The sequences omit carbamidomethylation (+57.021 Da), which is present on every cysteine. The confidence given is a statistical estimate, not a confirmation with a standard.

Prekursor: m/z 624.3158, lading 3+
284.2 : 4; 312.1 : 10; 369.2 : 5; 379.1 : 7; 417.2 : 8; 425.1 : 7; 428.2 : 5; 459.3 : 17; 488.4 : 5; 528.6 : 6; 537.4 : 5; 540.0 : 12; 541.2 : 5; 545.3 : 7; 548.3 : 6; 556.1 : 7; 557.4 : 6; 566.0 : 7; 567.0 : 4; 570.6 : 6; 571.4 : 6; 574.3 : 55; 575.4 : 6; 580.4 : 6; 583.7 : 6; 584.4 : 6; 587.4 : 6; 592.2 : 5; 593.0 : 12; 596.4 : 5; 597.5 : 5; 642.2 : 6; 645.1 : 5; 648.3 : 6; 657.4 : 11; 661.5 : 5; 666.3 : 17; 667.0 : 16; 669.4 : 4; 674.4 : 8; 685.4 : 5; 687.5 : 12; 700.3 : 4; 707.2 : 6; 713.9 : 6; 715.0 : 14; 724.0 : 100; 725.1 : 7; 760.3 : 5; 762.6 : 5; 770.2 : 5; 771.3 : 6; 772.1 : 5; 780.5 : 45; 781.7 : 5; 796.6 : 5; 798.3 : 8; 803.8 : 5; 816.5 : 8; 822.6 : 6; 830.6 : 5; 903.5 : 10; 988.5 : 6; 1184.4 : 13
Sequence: [Gln->pyro-Glu]-QAELDEEEKEIDAKLK - high
Mods: cyclisation to pyroglutamate on the N-terminus | Chemical formula: C80H131N19O32 | Monoisotopic mass: 1869.9208 Da | Precursor mass error: +2.6 ppm | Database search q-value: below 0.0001 | Precursor neutral mass: 1869.926 Da | Order not shown by the fragments: Q1-E3, E8-K9, A13-K16
Identified fragments: 459.3 y(4); 574.3 y(5); 687.5 y(6); 816.5 y(7); 537.4 y(9)++; 666.3 y(11)++; 724.0 y(12)++; 780.5 y(13)++; 312.1 b(3); 425.1 b(4); 798.3 b(7); 1184.4 b(10); 657.4 y(11)-H2O++; 715.0 y(12)-H2O++; 284.2 a(3); 593.0 b(10)++ or y(10)-H2O++; 575.4 y(5) 13C

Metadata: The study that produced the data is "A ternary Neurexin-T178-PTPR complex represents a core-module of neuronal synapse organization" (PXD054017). The study's record names Mus musculus and Rattus norvegicus. enzyme=trypsin. The fragment scans are low resolution (about ±0.5 m/z).